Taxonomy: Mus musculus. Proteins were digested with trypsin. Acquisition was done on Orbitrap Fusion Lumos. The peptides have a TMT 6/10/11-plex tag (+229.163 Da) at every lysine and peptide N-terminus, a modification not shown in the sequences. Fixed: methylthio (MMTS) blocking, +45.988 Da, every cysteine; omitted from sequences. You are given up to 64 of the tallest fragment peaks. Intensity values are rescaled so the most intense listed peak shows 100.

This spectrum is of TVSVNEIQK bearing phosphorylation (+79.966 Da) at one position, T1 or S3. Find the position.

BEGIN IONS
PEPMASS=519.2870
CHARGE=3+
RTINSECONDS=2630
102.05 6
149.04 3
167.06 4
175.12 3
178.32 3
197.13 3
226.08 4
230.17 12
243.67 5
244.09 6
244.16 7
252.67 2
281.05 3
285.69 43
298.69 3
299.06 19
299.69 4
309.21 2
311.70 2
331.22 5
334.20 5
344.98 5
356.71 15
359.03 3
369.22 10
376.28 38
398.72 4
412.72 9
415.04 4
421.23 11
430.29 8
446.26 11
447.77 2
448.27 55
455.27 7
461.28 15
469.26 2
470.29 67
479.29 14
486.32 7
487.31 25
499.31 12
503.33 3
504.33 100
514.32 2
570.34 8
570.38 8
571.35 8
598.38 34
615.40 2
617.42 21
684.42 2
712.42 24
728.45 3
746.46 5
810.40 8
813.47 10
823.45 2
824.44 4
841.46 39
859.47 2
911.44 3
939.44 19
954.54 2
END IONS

Judged by b1 at 331.22 and b2 at 430.29, the fit is to S3 and not to T1. Site assignment: S3 (TVS[Phospho]VNEIQK).

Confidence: secure, 99%
Fragment annotation: y1 (376.28), y2 (504.33), y2^2 (252.67), y3 (617.42), y3^2 (309.21), y4 (746.46), b1 (331.22), b2 (430.29), b5 (810.40), b6 (939.44), y2-H2O (486.32), y2-NH3 (487.31), y2-NH3^2 (244.16), y4-H2O (728.45), b3-H3PO4 (499.31), b4-H3PO4 (598.38), b5-H3PO4 (712.42), b6-H3PO4 (841.46), b7-H3PO4 (954.54), a6 (911.44), int. NE-H2O (226.08), int. NE (244.09), immonium E (102.05), whole tag (230.17)